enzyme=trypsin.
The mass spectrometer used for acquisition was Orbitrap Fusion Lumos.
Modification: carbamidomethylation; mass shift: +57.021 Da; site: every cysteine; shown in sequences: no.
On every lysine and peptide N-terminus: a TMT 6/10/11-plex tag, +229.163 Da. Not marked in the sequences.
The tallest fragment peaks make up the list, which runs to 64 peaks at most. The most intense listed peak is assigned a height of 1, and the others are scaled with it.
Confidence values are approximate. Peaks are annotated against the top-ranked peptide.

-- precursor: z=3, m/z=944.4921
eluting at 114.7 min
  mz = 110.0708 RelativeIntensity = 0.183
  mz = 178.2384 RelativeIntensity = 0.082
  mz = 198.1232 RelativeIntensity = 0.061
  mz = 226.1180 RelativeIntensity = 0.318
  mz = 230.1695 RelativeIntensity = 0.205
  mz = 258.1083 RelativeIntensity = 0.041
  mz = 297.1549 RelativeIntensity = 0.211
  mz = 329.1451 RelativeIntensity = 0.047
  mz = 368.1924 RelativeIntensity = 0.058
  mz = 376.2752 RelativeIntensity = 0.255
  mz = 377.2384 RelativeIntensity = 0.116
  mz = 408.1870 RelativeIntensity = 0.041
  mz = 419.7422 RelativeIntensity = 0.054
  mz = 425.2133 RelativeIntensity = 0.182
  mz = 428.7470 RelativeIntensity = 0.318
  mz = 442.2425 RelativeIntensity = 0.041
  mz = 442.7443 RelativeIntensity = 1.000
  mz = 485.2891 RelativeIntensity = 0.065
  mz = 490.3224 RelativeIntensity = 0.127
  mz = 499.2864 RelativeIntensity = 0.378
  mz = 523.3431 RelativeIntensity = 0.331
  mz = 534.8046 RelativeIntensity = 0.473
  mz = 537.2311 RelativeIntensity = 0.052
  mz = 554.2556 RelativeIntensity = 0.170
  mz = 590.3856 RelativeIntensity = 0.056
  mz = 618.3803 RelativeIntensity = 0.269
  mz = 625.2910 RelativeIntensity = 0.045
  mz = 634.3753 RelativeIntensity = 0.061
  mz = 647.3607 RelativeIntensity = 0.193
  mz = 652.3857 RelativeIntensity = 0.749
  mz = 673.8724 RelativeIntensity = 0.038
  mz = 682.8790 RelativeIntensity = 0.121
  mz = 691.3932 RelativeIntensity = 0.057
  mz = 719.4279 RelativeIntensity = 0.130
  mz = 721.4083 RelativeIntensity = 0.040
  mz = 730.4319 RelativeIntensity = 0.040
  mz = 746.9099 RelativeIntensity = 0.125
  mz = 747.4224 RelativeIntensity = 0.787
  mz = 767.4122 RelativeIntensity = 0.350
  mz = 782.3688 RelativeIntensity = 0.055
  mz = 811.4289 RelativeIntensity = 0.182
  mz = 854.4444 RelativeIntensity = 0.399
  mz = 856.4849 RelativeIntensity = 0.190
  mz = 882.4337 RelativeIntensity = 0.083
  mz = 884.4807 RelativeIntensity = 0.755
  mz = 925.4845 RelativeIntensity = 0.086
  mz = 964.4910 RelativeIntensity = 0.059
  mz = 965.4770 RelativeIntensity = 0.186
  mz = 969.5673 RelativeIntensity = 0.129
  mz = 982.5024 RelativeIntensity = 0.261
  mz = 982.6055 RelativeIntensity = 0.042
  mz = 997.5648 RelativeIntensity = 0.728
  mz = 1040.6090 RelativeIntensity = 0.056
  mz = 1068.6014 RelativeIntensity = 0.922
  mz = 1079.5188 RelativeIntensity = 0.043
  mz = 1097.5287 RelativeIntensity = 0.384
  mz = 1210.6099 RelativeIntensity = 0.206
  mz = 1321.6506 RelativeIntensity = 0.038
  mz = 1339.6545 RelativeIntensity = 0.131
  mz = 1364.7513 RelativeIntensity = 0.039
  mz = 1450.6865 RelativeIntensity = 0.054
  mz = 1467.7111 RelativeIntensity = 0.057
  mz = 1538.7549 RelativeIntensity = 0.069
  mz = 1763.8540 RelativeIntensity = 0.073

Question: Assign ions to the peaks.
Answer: 376.28 is y1+ +K, 523.34 is y2+ +F, 652.39 is y3+ +E, 767.41 is y4+ +N(deam), 854.44 is y5+ +S, 982.50 is y6+ +Q, 1097.53 is y7+ +D, 1210.61 is y8+ +I, 1339.65 is y9+ +E, 1467.71 is y10+ +Q, 1538.75 is y11+ +A, 1763.85 is y13+ +PQ, 882.43 is y13++, 377.24 is b1+ +F, 490.32 is b2+ +L, 618.38 is b3+ +Q, 747.42 is b4+ +E, 884.48 is b5+ +H, 442.74 is b5++, 997.56 is b6+ +L, 499.29 is b6++, 1068.60 is b7+ +A, 534.80 is b7++, 647.36 is b9++ +PQ, 1364.75 is b10+ +A, 682.88 is b10++, 746.91 is b11++ +Q, 811.43 is b12++ +E, 925.48 is b14++ +ID, 634.38 is y3-H2O+, 964.49 is y6-H2O+, 965.48 is y6-NH3+, 1079.52 is y7-H2O+, 1321.65 is y9-H2O+, 1450.69 is y10-NH3+, 673.87 is b10-H2O++, 590.39 is a3+, 719.43 is a4+, 856.48 is a5+, 969.57 is a6+, 1040.61 is a7+, 198.12 is internal PQ-CO, 226.12 is internal PQ, 258.11 is internal QE, 297.15 is internal APQ, 329.15 is internal AQE, 368.19 is internal APQA, 425.21 is internal PQAQ, 554.26 is internal PQAQE, 110.07 is H immonium, 230.17 is cleaved tag

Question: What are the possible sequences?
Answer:
1) FLQEHLAPQAQEIDQSN(deam)EFK (confidence 0.99)

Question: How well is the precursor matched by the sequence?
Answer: The calculated m/z is 944.4920, so the error is +0.1 ppm.